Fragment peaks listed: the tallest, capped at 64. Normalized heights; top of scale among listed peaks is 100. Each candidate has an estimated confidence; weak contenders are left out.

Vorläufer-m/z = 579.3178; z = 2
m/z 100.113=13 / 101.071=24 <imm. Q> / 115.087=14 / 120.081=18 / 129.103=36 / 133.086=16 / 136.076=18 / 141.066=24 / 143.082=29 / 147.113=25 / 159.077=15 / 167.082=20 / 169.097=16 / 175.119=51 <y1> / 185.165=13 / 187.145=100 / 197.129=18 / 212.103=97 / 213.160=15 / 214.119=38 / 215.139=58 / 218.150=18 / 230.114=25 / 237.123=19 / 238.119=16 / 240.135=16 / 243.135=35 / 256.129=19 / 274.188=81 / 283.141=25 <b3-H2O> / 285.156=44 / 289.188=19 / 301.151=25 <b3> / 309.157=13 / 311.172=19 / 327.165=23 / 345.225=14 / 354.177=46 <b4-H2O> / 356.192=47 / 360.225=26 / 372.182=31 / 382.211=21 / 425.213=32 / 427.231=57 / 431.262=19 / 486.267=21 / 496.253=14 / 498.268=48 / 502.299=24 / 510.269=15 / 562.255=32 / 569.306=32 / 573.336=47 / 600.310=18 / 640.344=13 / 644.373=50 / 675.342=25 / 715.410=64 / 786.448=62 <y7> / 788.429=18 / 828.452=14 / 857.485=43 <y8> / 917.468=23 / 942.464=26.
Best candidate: AQTAPTKTSPR, probable
PTMs: none
Formula: C48H84N16O17
Calculated monoisotopic mass: 1156.6200 Da
Error: +0.9 ppm
Backbone bonds with an ion: 3 of 10
Taxon: Homo sapiens
Precursor neutral mass: 1156.621 Da
Residues whose order the peaks leave open: A1-T3, P5-P10

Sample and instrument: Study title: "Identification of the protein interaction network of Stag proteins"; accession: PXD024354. Sample from Homo sapiens. The digest was prepared with trypsin. Spectra from Q Exactive. Fragment m/z values are singly charged equivalents where a charge could be assigned, and as recorded otherwise.